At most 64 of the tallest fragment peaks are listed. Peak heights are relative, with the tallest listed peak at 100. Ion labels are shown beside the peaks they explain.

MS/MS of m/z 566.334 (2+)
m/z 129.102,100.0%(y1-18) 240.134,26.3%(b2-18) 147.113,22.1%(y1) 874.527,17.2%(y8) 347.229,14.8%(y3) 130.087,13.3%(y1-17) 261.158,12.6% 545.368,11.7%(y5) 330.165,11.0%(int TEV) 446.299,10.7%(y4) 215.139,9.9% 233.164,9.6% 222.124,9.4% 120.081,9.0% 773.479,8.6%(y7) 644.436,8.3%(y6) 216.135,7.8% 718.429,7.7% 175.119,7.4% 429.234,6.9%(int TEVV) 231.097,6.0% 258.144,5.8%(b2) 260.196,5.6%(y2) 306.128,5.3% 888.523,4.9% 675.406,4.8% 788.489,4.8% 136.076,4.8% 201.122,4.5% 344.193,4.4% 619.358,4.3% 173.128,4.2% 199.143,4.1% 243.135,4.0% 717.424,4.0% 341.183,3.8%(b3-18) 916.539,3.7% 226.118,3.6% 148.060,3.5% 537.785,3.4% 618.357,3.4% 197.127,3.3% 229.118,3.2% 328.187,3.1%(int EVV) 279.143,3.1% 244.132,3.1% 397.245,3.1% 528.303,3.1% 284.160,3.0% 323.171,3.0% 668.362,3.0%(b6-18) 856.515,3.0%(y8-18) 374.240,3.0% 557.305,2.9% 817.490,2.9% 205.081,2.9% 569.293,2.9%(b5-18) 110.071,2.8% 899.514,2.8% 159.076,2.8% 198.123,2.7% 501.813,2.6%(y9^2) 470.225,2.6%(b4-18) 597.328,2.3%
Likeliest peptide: EKTEVVVSIK (very high, 99%)
Modified residues: none; Molecular formula: C50H90N12O17; Theoretical neutral mass: 1130.6547 Da; Share of listed intensity explained: 58%; Bond coverage: 9 of 9; Residues the ladder does not order: none

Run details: The sample: run type: standard. Fragmentation | HCD. Source: synthetic peptides.